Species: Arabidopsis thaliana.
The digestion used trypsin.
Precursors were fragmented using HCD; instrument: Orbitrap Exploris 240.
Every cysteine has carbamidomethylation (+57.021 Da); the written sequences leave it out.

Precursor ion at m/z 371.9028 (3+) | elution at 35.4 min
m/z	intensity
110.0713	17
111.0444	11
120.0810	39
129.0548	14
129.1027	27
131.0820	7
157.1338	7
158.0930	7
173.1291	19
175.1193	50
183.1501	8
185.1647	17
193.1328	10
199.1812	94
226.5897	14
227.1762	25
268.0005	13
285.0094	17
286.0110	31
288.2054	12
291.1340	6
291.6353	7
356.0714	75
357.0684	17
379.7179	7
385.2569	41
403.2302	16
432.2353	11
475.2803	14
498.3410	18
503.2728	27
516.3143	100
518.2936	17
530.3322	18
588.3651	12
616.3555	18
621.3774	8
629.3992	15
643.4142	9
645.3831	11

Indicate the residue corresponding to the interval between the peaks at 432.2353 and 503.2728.
The gap comes to 71.0375. The residue that fits is alanine (A), residue mass 71.0371.

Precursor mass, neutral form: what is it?
The value is 1112.687 Da, the product of (m/z − 1.00728) and 3.

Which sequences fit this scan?
1) RFQAILPLR (prob. 0.99)

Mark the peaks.
m/z 175.12: y1
m/z 385.26: y3
m/z 120.08: imm(F)
m/z 503.27: b4
m/z 498.34: y4
m/z 616.36: b5
m/z 475.28: a4
m/z 588.37: a5
m/z 288.21: y2
m/z 432.24: b3
m/z 193.13: y3^2
m/z 158.09: y1-NH3

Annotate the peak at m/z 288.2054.
m/z 288.2054: y2, the last 2 residues (LR), charge 1+.

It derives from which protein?
DNA gyrase subunit B, mitochondrial (GYRBM, Q94BZ7), residues 534 to 542; the same sequence is also encoded elsewhere (other genes: 7).

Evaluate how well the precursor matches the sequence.
Compared with the calculated m/z (371.9012), the error amounts to +4.2 ppm.